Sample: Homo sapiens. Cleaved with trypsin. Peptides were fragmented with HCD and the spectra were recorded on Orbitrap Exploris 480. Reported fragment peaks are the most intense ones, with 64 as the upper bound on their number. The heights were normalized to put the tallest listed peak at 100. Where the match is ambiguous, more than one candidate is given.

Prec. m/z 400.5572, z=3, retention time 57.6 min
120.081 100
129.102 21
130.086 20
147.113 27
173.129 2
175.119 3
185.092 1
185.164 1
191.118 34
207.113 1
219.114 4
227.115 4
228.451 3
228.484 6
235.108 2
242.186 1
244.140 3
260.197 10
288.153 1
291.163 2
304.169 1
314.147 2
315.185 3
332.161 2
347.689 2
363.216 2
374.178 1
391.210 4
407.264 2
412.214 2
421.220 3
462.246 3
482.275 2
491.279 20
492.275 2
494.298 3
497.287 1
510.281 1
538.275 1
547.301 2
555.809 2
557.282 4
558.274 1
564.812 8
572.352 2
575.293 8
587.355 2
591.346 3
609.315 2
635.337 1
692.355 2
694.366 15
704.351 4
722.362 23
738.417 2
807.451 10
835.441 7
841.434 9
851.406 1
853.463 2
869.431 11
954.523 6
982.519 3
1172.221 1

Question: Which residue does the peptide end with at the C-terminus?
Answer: Residue: lysine (K).

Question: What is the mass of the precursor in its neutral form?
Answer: Evaluating 3 × (m/z − 1.00728) gives 1198.650 Da.

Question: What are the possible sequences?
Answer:
* AFSRFPSFLK (0.99)

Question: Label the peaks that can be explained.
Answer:
mz,ion
120.08,imm. F
129.10,y_1-H2O+
130.09,y_1-NH3+
147.11,y_1+
185.09,int(PS)
191.12,a_2+
207.11,int(FS-CO)
219.11,b_2+
235.11,int(FS)
242.19,y_2-H2O+
244.14,int(SR)
260.20,y_2+
332.16,int(FPS)
391.21,int(FSR)
407.26,y_3+
462.25,b_4+
482.28,y_8-H2O++
491.28,y_8++
494.30,y_4+
538.28,int(FSRF)
555.81,y_9-H2O++
564.81,y_9++
591.35,y_5+
609.32,b_5+
738.42,y_6+